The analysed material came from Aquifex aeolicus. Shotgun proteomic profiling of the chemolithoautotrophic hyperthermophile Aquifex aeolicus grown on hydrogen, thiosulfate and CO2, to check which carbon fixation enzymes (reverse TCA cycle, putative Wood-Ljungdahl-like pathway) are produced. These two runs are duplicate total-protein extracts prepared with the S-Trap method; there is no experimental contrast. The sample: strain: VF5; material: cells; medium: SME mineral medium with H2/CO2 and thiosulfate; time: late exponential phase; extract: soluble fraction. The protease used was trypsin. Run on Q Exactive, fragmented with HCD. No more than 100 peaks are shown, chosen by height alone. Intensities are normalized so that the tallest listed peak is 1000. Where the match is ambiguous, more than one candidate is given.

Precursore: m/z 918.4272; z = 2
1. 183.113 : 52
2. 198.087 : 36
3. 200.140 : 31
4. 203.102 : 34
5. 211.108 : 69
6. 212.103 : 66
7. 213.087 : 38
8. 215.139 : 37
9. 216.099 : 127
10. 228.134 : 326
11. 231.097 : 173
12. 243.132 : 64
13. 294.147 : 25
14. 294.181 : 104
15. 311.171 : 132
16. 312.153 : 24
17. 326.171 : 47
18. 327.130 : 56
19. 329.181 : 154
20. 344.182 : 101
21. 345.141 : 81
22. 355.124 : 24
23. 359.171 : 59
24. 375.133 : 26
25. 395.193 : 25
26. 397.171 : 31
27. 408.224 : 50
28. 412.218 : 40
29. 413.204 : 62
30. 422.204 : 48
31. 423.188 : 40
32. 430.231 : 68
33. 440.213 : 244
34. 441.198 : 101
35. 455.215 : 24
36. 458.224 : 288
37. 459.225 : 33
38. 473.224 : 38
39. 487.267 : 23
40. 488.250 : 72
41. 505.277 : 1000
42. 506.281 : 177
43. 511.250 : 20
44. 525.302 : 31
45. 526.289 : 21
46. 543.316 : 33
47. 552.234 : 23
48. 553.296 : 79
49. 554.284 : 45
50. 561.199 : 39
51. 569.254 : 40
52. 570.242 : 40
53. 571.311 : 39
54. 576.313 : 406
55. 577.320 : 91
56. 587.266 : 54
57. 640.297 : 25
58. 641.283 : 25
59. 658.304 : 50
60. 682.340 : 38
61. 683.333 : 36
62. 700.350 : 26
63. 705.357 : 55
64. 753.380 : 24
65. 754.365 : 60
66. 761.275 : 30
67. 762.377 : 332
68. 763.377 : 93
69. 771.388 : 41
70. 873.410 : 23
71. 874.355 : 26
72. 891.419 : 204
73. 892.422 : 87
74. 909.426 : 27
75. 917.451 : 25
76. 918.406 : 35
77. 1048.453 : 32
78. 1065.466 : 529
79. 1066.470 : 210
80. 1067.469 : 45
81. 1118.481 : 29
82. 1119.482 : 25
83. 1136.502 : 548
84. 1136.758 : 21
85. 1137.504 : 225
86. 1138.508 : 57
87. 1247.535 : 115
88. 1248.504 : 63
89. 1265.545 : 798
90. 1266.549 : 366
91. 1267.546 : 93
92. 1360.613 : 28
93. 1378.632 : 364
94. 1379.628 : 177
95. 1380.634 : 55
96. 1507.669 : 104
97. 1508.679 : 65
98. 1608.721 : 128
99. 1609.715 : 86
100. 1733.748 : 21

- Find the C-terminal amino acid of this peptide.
  Lysine, symbol K.

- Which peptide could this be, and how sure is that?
  LNTEIEAC[Propionamide]EGEAPNFK, probability 90%

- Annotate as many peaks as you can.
  294.181: y2 | 408.224: y3 | 505.277: y4 | 576.313: y5 | 705.357: y6 | 762.377: y7 | 891.419: y8 | 1065.466: y9 | 1136.502: y10 | 1265.545: y11 | 1378.632: y12 | 1507.669: y13 | 1608.721: y14 | 228.134: b2 | 329.181: b3 | 458.224: b4 | 571.311: b5 | 700.350: b6 | 771.388: b7 | 487.267: y4-H2O | 488.250: y4-NH3 | 873.410: y8-H2O | 1247.535: y11-H2O | 1360.613: y12-H2O | 211.108: b2-NH3 | 311.171: b3-H2O | 312.153: b3-NH3 | 440.213: b4-H2O | 441.198: b4-NH3 | 553.296: b5-H2O | 554.284: b5-NH3 | 682.340: b6-H2O | 753.380: b7-H2O | 754.365: b7-NH3 | 200.140: a2 | 430.231: a4 | 543.316: a5 | 909.426: precursor-H2O(2+) | 198.087: int NT-H2O | 203.102: int TE-CO | 212.103: int PN | 213.087: int TE-H2O | 215.139: int EI-CO | 216.099: int NT | 231.097: int TE | 243.132: int EI | 326.171: int TEI-H2O | 327.130: int NTE-H2O | 344.182: int TEI | 345.141: int NTE | 359.171: int PNF | 375.133: int EAC[Propionamide] | 473.224: int TEIE | 459.225: b4 iso1 | 506.281: y4 iso1 | 577.320: y5 iso1 | 763.377: y7 iso1 | 892.422: y8 iso1 | 1066.470: y9 iso1 | 1067.469: y9 iso2 | 1137.504: y10 iso1 | 1138.508: y10 iso2 | 1266.549: y11 iso1 | 1267.546: y11 iso2 | 1379.628: y12 iso1 | 1380.634: y12 iso2 | 1508.679: y13 iso1 | 1609.715: y14 iso1

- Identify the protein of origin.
  Heterodisulfide reductase subunit A (hdrA, O66715), residues 77 to 92.

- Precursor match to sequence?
  The error is -0.5 ppm, given a calculated m/z of 918.4276.